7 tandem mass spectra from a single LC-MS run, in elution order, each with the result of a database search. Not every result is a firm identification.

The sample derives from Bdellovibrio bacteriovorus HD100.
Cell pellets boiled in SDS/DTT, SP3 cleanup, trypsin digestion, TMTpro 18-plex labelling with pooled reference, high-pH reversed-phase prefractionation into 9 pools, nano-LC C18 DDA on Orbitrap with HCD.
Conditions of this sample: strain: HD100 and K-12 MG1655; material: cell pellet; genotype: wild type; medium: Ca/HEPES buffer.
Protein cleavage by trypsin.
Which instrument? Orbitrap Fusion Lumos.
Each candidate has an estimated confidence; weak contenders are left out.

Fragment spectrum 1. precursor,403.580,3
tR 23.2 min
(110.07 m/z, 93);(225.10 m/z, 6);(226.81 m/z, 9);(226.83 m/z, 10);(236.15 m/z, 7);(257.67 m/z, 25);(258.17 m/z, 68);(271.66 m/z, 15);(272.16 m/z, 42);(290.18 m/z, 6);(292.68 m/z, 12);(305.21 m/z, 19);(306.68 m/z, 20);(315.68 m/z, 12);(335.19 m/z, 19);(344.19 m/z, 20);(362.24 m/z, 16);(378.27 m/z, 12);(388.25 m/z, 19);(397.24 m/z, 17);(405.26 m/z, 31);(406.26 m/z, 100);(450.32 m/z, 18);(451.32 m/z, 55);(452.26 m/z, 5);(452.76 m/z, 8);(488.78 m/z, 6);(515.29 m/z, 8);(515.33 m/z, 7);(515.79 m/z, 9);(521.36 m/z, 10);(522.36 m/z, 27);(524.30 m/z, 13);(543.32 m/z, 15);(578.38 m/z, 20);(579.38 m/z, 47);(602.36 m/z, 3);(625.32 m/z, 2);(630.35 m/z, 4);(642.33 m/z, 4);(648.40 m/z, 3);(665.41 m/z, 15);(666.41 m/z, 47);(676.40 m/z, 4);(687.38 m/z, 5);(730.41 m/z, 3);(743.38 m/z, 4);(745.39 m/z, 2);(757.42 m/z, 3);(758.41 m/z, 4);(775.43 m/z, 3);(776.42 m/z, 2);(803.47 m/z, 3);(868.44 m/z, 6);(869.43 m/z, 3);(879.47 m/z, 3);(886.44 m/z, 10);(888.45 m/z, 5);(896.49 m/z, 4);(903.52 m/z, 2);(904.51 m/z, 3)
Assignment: none found

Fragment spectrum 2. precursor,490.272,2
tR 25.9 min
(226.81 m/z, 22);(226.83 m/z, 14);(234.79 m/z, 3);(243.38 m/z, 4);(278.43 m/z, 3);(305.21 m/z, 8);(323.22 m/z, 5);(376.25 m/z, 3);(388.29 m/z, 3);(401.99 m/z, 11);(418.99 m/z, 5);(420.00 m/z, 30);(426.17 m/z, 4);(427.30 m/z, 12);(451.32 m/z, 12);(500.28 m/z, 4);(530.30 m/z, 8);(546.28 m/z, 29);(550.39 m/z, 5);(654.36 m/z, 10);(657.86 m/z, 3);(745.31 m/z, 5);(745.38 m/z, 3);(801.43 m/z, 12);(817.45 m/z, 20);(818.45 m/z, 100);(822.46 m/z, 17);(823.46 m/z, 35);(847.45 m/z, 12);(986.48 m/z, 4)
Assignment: no reliable match

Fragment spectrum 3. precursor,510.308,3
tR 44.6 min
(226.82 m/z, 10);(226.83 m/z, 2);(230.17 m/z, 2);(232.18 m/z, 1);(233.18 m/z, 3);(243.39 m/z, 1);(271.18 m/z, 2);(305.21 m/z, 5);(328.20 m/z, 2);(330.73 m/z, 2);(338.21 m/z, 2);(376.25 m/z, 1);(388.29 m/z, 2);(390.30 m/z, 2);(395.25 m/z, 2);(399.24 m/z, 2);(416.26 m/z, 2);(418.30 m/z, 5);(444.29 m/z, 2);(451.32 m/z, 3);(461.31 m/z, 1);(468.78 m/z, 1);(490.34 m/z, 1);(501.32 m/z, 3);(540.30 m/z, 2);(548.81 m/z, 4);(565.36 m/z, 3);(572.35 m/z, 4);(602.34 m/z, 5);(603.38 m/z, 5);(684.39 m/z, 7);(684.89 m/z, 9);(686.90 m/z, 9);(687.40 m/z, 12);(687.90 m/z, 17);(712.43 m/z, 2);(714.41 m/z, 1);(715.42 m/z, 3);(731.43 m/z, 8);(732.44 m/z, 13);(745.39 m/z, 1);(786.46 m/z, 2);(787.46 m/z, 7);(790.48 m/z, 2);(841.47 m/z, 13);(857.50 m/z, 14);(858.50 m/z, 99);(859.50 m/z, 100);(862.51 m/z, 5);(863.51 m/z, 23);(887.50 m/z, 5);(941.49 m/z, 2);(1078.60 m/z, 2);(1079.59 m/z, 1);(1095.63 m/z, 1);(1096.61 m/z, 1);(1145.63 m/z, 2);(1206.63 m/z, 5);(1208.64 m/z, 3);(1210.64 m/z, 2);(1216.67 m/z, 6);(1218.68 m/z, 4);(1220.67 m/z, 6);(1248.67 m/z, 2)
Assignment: (+304.21)-RQVEFNK(+304.21) - 0.85
Fragment matches:
y1	451.32
y2	565.36
y3	712.43
y4	841.47
b1	461.31
b6	1078.60
b2-NH3	572.35
cleaved tag	305.21

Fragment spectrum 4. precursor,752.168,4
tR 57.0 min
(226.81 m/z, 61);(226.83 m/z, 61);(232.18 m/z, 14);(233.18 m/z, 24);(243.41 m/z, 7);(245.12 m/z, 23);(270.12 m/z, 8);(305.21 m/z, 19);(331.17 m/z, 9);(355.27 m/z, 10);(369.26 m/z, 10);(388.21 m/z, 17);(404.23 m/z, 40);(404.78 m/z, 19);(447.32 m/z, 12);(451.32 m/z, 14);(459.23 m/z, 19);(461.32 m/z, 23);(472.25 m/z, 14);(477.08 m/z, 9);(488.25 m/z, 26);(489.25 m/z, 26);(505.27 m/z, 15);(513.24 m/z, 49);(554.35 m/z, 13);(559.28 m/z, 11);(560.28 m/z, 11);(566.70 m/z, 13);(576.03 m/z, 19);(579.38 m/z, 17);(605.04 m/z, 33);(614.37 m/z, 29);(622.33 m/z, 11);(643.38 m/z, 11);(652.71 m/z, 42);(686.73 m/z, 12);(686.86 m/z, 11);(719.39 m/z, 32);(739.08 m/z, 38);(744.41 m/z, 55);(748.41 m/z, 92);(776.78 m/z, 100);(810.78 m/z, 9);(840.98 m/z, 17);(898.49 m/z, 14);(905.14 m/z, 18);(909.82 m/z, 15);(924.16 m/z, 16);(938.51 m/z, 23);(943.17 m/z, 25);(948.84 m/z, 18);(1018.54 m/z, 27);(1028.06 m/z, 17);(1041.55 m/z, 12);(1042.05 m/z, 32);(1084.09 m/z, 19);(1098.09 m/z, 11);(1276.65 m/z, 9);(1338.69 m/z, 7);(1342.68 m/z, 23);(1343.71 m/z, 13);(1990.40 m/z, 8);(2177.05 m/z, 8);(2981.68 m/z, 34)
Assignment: no peptide assigned

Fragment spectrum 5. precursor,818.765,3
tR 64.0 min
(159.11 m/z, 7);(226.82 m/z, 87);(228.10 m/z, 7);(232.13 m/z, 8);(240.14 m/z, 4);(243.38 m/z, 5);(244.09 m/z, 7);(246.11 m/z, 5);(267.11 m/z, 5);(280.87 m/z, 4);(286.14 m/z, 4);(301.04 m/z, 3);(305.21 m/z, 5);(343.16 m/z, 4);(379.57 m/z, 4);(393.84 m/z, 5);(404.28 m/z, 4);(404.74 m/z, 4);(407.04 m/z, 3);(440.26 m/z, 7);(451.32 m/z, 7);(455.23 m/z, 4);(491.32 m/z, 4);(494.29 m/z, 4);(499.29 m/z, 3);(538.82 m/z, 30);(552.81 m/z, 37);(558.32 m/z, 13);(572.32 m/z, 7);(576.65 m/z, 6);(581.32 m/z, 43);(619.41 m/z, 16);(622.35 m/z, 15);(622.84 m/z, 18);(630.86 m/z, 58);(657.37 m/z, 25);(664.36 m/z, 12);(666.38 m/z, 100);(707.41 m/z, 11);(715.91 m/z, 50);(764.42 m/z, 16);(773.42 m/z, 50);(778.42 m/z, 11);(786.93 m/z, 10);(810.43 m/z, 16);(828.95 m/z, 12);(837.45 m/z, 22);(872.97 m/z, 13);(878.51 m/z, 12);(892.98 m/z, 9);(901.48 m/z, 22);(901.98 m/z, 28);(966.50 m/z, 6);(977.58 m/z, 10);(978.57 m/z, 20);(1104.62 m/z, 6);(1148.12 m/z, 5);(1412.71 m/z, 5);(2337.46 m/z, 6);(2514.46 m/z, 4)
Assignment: unassigned

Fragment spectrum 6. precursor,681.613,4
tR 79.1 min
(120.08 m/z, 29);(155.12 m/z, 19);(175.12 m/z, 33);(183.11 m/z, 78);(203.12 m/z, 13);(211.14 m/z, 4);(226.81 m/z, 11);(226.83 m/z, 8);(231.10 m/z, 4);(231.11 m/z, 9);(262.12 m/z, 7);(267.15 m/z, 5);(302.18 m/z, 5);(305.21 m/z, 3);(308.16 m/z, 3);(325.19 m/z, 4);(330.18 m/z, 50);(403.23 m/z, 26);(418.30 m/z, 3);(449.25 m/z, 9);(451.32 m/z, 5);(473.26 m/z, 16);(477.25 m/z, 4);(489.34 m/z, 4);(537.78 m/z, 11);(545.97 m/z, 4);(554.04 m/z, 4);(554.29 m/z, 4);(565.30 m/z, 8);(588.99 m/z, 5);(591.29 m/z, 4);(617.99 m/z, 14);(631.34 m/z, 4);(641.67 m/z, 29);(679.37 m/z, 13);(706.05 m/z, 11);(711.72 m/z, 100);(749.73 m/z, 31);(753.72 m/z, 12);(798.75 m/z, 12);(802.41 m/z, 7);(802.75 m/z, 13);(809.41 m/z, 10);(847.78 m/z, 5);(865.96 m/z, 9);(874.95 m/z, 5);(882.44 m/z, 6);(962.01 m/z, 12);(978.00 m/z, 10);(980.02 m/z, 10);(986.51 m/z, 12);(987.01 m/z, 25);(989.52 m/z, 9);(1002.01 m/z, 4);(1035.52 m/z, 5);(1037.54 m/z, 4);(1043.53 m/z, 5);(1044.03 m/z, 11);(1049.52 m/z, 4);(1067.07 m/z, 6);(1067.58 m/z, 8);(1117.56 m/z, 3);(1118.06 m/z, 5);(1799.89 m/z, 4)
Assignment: unknown

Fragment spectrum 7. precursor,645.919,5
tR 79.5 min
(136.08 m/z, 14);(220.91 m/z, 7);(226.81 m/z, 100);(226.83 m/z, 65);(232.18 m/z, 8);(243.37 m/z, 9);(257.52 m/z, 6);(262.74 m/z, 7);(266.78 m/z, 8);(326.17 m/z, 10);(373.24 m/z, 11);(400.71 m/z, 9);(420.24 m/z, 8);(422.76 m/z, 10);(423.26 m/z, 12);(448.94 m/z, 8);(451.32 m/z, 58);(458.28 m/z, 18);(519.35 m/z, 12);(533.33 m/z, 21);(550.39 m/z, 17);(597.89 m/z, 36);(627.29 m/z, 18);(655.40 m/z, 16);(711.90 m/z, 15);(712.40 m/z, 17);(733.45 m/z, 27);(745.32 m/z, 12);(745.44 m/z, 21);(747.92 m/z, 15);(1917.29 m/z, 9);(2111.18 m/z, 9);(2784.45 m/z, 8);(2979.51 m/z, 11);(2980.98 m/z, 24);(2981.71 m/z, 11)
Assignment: no confident match